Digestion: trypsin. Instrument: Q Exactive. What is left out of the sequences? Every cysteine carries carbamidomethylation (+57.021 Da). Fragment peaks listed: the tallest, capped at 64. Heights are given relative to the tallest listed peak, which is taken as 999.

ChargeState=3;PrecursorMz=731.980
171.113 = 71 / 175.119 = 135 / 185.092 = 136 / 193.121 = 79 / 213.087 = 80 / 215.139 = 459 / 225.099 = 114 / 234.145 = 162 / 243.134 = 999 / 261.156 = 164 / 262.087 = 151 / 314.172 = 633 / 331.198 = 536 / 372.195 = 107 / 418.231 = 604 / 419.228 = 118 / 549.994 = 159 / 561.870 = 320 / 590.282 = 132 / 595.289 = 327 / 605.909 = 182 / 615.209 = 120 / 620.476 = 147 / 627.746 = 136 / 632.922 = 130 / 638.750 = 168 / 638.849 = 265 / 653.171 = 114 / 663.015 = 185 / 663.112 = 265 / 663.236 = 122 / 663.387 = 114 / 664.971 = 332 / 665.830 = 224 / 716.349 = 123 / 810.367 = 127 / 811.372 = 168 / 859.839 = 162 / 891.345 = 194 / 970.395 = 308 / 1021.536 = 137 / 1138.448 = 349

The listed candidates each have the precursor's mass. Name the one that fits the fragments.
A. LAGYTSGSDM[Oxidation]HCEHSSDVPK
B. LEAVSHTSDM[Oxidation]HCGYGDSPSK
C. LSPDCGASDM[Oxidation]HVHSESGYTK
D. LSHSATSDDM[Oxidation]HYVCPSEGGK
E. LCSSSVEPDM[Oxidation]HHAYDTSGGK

B fits best. Matched b and y ions: 0 for A, 10 for B, 0 for C, 1 for D and 1 for E.

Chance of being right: 0.99
Annotation: 234.145 (y2 +SK), 331.198 (y3 +P), 418.231 (y4 +S), 590.282 (y6 +GD), 810.367 (y8 +GY), 970.395 (y9 +C), 627.746 (y11(2+) +M[Oxidation]H), 891.345 (y16(2+)), 243.134 (b2 +LE), 314.172 (b3 +A), 215.139 (a2), 171.113 (int AV), 185.092 (int SP), 225.099 (int SH)